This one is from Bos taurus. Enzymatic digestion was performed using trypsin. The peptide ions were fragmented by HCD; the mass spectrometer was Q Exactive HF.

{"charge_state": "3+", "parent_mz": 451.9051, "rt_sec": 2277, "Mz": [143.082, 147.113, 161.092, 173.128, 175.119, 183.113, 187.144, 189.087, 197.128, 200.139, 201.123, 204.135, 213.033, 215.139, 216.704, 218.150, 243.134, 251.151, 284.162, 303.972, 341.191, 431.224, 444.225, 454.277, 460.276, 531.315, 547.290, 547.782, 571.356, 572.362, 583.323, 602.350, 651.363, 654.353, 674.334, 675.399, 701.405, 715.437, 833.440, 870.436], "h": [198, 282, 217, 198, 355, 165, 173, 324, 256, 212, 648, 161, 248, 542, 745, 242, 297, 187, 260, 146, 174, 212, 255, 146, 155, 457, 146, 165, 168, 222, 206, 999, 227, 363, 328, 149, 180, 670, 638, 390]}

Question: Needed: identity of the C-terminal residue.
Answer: K, lysine.

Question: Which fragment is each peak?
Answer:
| m/z | ion |
|---|---|
| 147.11 | y1 |
| 204.14 | y2 |
| 215.14 | a2 |
| 243.13 | b2 |
| 341.19 | y3 |
| 454.28 | y4 |
| 547.29 | y10-H2O 2+ |
| 547.78 | y10-NH3 2+ |
| 583.32 | y5 |
| 654.35 | y6 |
| 870.44 | y8 |

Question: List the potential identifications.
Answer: LEQLSEAELHGK (0.99)